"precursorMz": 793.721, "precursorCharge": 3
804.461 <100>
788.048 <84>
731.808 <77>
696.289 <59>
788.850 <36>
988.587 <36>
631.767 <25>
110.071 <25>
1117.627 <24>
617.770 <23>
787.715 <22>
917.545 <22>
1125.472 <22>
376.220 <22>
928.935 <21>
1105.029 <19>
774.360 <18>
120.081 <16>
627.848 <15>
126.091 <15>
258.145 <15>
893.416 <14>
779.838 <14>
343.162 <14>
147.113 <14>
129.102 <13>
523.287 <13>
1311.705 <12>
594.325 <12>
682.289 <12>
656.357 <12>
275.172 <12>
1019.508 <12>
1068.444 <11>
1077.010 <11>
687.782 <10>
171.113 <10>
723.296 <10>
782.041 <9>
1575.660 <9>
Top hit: (+42.01)-KGDTFSC(+57.02)MVGHEALPLAFTQK
Conf.: firm, 99%
Modified residues: acetylation on the N-terminus and carbamidomethylation on C7
Chemical formula: C105H163N27O32S2
Calculated monoisotopic mass: 2378.1399 Da
Matched intensity: 84%
Organism: Homo sapiens
Measured neutral mass: 2378.141 Da
Order taken from the database: G2-D3, T4-V9, P15-L16
Fragment assignments:
110.07,imm H
120.08,imm F
129.10,y1-H2O
147.11,y1
171.11,b1
258.15,y2-NH3
275.17,y2
343.16,b3
376.22,y3
523.29,y4
594.33,y5
627.85,y11^2
631.77,b11^2
656.36,y12^2
687.78,b12-NH3^2
696.29,b12^2
723.30,b13-NH3^2
731.81,b13^2
779.84,b14-NH3^2
787.72,parent-H2O^3
788.05,parent-NH3^3
804.46,y7
893.42,b16^2
917.55,y8
928.94,b17^2
988.59,y9
1068.44,b9
1105.03,y20^2
1117.63,y10
1125.47,b10
1311.71,y12

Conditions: Origin (species): Homo sapiens. The proteins had been digested by trypsin. Method used for fragmentation: HCD.